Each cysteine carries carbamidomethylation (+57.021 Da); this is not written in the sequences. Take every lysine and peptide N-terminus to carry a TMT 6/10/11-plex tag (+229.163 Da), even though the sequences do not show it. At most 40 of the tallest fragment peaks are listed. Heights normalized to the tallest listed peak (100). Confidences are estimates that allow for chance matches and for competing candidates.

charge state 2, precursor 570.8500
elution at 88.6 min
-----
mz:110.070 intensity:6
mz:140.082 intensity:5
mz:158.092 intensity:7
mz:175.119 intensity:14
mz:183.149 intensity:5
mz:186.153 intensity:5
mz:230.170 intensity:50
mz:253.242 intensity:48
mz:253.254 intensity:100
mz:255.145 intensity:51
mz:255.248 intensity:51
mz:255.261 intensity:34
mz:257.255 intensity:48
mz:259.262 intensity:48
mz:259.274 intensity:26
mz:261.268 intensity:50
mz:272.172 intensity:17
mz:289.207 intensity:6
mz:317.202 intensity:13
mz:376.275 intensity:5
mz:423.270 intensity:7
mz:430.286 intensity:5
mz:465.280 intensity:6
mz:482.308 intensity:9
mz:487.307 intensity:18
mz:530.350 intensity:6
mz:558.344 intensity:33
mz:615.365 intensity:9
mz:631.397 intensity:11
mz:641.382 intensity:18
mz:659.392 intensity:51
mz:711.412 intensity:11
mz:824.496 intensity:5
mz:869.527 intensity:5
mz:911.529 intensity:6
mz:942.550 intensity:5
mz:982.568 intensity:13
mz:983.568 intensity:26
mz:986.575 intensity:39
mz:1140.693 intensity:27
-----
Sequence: SLGATPLPR - 0.99
Modified residues: only the fixed ones | Monoisotopic mass: 1139.6865 Da | Matched intensity: 40% | Bond coverage: 7 of 8 | Order not shown by the fragments: P6-L7
Ion assignments:
175.12	y(1)
272.17	y(2)
482.31	y(4)
711.41	y(7)
824.50	y(8)
317.20	b(1)
430.29	b(2)
487.31	b(3)
558.34	b(4)
659.39	b(5)
869.53	b(7)
158.09	y(1)-NH3
255.15	y(2)-NH3
465.28	y(4)-NH3
641.38	b(5)-H2O
289.21	a(1)
530.35	a(4)
631.40	a(5)
1140.69	parent
230.17	tag ion

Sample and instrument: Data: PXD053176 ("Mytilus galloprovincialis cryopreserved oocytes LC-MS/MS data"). The sample material stems from Mytilus galloprovincialis. Conditions of this sample: material: oocytes; multiplexed conditions: seawater control, DMSO 1.5 M, ethylene glycol 1.5 M, each cryoprotectant with flash freezing or monitored slow freezing; fraction: 5. The digest was prepared with trypsin. Measured on LTQ Orbitrap Elite.